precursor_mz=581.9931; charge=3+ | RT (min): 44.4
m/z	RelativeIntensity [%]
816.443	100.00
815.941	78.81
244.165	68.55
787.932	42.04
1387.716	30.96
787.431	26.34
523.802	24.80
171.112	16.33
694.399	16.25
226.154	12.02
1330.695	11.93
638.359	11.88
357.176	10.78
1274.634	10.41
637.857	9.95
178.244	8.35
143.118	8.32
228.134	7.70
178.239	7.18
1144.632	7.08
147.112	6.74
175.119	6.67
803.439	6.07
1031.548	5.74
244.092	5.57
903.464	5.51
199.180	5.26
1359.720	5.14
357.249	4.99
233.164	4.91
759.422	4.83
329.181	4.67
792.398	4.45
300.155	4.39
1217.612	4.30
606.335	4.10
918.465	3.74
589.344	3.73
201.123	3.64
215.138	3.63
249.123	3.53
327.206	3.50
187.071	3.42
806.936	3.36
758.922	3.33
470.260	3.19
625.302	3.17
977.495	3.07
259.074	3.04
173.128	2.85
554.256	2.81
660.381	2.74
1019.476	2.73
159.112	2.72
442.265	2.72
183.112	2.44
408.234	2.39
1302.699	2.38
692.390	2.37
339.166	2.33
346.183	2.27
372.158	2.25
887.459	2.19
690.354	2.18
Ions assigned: y1 +K 147.112; y2 +P 244.165; y3 +L 357.249; y9(2+) 523.802; y11(2+) +LD 637.857; y12(2+) +I 694.399; y13(2+) +E 758.922; y14(2+) +G 787.431; y15(2+) +G 815.941; b2 +LG 171.112; b3 +G 228.134; b4 +E 357.176; b5 +I 470.260; b13 1387.716; y2-H2O 226.154; y15-H2O(2+) 806.936; b4-H2O 339.166; a2 143.118; a4 329.181; a5 442.265; a13 1359.720; internal GE 187.071; internal GGE 244.092; internal GEI 300.155; y11(2+) iso1 638.359; y13(2+) iso1 759.422; y14(2+) iso1 787.932; y15(2+) iso1 816.443
Potential peptides:
1) LGGEILDYRDLAALPK (0.99)
Modifications: none
Formula: C79H130N20O24
Precursor mass error: +0.4 ppm
Share of listed intensity explained: 77%
Protein's organism: Homo sapiens

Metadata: Species of origin: Homo sapiens. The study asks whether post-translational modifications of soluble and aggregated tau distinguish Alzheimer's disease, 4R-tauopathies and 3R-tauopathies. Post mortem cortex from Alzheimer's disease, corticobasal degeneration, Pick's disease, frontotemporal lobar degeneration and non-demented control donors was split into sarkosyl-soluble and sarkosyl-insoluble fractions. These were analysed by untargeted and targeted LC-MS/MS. Experimental condition: material: post mortem brain cortex. Proteolytic enzyme: trypsin. Spectra were recorded on Orbitrap Fusion Lumos using HCD fragmentation.